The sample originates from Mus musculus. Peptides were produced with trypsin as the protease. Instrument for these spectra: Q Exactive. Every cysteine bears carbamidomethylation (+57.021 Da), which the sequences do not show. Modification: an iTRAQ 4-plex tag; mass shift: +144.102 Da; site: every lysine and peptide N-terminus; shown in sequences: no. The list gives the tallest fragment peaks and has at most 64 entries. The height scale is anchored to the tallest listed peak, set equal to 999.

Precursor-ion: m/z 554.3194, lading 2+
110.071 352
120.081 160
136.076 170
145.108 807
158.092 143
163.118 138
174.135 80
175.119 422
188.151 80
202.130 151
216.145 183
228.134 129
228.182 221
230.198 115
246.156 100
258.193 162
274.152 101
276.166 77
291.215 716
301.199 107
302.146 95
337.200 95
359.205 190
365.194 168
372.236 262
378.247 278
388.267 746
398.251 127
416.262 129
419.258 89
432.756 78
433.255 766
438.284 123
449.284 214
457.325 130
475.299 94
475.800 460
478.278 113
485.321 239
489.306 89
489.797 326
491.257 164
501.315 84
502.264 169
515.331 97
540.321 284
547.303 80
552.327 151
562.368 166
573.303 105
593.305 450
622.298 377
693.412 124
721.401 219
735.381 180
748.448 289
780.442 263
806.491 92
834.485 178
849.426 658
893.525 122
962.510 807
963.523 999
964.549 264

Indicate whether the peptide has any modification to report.
No.

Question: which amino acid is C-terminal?
Lysine, K.

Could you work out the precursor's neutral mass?
Computed: 1106.624 Da. Method: (m/z − 1.00728) × 2.

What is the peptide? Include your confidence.
1) ELDAFPK: 98%

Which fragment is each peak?
120.081 immonium F, 145.108 intact tag, 246.156 a1+, 274.152 b1+, 291.215 y1+, 388.267 y2+, 502.264 b3+, 573.303 b4+, 721.401 y5+, 834.485 y6+

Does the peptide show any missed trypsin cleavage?
The peptide contains none.